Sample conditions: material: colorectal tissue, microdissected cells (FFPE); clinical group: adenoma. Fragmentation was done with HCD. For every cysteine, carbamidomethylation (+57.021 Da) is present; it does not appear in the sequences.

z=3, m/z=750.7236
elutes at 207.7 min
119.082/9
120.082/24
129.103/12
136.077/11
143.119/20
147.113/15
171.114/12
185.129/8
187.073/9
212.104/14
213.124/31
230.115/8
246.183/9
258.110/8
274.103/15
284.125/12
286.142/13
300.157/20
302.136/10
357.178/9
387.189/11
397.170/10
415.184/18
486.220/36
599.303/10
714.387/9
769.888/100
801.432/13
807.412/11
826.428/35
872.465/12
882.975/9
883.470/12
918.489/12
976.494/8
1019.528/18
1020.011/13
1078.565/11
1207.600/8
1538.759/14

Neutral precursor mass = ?
M = (m/z − 1.00728) × 3 = 2249.149 Da.

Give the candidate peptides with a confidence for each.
{"[Acetyl]-AVSDALLPSFSTFASGPAGREK": 0.99}

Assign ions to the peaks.
769.888 y15++, 486.220 b5, 826.428 y16++, 213.124 b2, 120.082 F immonium, 300.157 b3, 415.184 b4, 1019.528 y10, 147.113 y1, 274.103 internal-SDA, 1538.759 y15, 801.432 y8, 872.465 y9, 918.489 y18++, 284.125 internal-VSD-H2O, 883.470 y17++ iso1, 129.103 y1-H2O, 387.189 a4, 302.136 internal-VSD, 599.303 b6, 397.170 b4-H2O, 882.975 y17++, 187.073 internal-DA, 714.387 y7, 185.129 a2, 1207.600 y12